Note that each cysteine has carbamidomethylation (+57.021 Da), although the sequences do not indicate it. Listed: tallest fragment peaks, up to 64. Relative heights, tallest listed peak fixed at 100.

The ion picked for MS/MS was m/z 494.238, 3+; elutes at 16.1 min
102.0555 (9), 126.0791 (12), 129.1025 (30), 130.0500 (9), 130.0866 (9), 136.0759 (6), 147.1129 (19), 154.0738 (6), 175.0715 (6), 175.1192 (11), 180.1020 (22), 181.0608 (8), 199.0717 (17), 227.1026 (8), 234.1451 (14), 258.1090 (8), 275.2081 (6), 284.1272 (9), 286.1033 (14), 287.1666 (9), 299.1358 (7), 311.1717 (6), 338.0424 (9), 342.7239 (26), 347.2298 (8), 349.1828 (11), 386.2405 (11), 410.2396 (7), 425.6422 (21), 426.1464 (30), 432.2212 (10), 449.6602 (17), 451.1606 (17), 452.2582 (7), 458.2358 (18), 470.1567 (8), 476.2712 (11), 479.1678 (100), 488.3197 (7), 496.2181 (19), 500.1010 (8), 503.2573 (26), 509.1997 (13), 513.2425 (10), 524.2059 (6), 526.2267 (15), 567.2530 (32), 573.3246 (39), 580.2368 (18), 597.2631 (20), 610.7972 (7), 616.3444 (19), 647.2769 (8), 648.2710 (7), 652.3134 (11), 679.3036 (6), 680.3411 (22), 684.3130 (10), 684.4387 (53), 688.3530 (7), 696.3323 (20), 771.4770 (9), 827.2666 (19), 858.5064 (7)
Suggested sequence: IM[+15.9949]GKM[+15.9949]EADPELSK
Confidence: 90%
Alternative assignments: -
Formula: C61H105N15O23S2; Share of listed intensity explained: 19%; Taxon: Homo sapiens; Measured neutral mass: 1479.692 Da; Residues the ladder does not order: G3-A7
What each peak is:
102.0555 9 imm(E)
126.0791 12 unassigned
129.1025 30 y1-H2O+
130.0500 9 unassigned
130.0866 9 y1-NH3+
136.0759 6 unassigned
147.1129 19 y1+
154.0738 6 unassigned
175.0715 6 unassigned
175.1192 11 unassigned
180.1020 22 unassigned
181.0608 8 unassigned
199.0717 17 unassigned
227.1026 8 unassigned
234.1451 14 y2+
258.1090 8 unassigned
275.2081 6 unassigned
284.1272 9 unassigned
286.1033 14 unassigned
287.1666 9 y5++
299.1358 7 unassigned
311.1717 6 unassigned
338.0424 9 unassigned
342.7239 26 unassigned
347.2298 8 y3+
349.1828 11 unassigned
386.2405 11 unassigned
410.2396 7 unassigned
425.6422 21 unassigned
426.1464 30 unassigned
432.2212 10 unassigned
449.6602 17 unassigned
451.1606 17 unassigned
452.2582 7 unassigned
458.2358 18 unassigned
470.1567 8 unassigned
476.2712 11 y4+
479.1678 100 unassigned
488.3197 7 unassigned
496.2181 19 unassigned
500.1010 8 unassigned
503.2573 26 unassigned
509.1997 13 unassigned
513.2425 10 unassigned
524.2059 6 unassigned
526.2267 15 unassigned
567.2530 32 unassigned
573.3246 39 y5+
580.2368 18 unassigned
597.2631 20 unassigned
610.7972 7 y11++
616.3444 19 unassigned
647.2769 8 unassigned
648.2710 7 unassigned
652.3134 11 y12-CH4SO++
679.3036 6 unassigned
680.3411 22 unassigned
684.3130 10 y12++
684.4387 53 unassigned
688.3530 7 y6+
696.3323 20 unassigned
771.4770 9 unassigned
827.2666 19 unassigned
858.5064 7 unassigned

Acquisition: Source organism: Homo sapiens. Conditions of this sample: treatment: bait: biotinylated LINC00955 RNA probe. The protease here was trypsin. The measurements used Q Exactive HF as the mass spectrometer and HCD for fragmentation.